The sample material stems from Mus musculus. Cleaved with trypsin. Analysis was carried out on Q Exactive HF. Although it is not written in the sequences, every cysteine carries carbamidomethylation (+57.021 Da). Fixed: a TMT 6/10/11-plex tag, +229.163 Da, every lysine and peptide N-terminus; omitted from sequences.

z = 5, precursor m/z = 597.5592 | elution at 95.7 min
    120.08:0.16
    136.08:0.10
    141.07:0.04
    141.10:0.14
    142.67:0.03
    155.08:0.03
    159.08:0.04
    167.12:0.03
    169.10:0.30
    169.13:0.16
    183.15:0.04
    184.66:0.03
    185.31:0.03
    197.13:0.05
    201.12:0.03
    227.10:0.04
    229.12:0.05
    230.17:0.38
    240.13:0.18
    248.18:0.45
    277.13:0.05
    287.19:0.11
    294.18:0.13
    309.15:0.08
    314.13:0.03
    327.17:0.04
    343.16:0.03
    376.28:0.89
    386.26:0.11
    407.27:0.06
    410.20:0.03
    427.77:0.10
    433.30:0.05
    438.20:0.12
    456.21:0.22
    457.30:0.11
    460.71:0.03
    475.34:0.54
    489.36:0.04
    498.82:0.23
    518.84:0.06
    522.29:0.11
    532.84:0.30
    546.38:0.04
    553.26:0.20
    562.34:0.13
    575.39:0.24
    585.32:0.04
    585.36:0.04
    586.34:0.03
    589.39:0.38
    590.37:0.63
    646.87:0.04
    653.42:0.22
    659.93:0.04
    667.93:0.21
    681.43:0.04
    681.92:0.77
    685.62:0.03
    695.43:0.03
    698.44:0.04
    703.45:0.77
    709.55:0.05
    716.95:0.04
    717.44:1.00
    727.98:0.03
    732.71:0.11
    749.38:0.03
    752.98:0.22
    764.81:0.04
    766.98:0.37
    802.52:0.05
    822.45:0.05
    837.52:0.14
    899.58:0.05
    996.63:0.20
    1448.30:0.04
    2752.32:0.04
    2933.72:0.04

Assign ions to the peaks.
376.28 y1; 475.34 y2; 590.37 y3; 802.52 y5; 899.58 y6; 996.63 y7; 498.82 y7++; 287.19 b1; 386.26 b2; 457.30 b3; 585.36 b5; 698.44 b6; 427.77 b7++; 532.84 b9++; 589.39 b10++; 653.42 b11++; 681.92 b12++; 717.44 b13++; 766.98 b14++; 837.52 b7-NH3; 141.07 int. AS-H2O; 141.10 int. PA-CO; 159.08 int. AS; 169.10 int. PA; 169.13 int. VP-CO; 197.13 int. VP; 201.12 int. LD-CO; 227.10 int. EP; 229.12 int. LD; 240.13 int. PAA; 294.18 int. PPV; 314.13 int. SEP; 327.17 int. PAAS; 407.27 int. PPVL; 456.21 int. PAASE; 522.29 int. PPVLD; 553.26 int. PAASEP; 230.17 tag ion

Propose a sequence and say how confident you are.
GVAGALRPLLQGAVPAASEPPVLDVK
Confidence: very strong, 99%
Competing matches: -

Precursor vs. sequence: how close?
The error is -1.3 ppm, given a calculated m/z of 597.5600.

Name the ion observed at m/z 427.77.
The peak at m/z 427.77 is the ion b7++, which here means the first 7 residues (GVAGALR), charge 2+.

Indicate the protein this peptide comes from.
Cytochrome b-c1 complex subunit Rieske, mitochondrial (Uqcrfs1, Q9CR68), residues 21 to 46.